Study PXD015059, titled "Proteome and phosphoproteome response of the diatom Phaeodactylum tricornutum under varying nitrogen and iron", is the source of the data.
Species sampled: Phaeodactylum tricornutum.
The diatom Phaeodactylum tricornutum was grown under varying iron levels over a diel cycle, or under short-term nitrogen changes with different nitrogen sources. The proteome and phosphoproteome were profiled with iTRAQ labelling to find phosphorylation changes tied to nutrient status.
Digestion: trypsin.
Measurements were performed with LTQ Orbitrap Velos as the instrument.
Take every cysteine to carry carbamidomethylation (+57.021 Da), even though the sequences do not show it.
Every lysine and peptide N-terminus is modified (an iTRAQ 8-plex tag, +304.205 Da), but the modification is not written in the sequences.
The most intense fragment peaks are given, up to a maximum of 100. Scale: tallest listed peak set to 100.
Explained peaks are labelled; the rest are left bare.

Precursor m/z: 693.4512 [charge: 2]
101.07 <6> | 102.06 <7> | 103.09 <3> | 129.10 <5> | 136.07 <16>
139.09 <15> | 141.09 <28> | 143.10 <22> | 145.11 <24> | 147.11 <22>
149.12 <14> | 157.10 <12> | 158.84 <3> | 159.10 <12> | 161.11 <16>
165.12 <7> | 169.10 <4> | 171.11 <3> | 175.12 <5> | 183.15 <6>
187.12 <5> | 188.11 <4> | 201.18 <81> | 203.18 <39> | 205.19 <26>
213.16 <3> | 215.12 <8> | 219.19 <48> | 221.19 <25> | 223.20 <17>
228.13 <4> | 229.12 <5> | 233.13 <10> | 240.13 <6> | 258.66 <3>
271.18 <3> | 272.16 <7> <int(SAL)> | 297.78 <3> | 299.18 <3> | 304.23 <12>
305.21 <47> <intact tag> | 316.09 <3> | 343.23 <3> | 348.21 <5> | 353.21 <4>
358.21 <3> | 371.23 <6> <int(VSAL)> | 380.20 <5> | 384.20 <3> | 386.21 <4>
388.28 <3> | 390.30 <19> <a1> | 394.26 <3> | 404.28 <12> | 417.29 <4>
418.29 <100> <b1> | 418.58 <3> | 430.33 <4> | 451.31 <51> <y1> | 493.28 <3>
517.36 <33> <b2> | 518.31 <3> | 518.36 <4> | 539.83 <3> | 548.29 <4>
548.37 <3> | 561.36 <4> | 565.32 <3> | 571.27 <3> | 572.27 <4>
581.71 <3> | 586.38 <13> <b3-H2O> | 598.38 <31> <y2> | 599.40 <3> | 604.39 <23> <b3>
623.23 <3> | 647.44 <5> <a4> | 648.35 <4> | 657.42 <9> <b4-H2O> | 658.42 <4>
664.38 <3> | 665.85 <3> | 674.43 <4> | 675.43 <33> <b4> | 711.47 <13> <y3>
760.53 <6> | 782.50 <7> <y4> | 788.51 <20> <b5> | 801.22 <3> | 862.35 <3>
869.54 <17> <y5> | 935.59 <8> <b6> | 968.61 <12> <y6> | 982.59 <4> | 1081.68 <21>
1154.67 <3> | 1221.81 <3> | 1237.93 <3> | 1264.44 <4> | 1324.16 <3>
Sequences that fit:
1) IVSALFK (near certain)
Modified residues: only the fixed ones; Chemical formula: C52[13C]14H112N14[15N]2O15; Monoisotopic mass: 1384.8903 Da; Mass error: -1.8 ppm; Explained intensity: 39%; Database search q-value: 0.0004; Protein match: Uncharacterized protein (PHATRDRAFT_37959, B7G4J1); Protein's organism: Phaeodactylum tricornutum; Precursor neutral mass: 1384.888 Da; Residues whose order the peaks leave open: none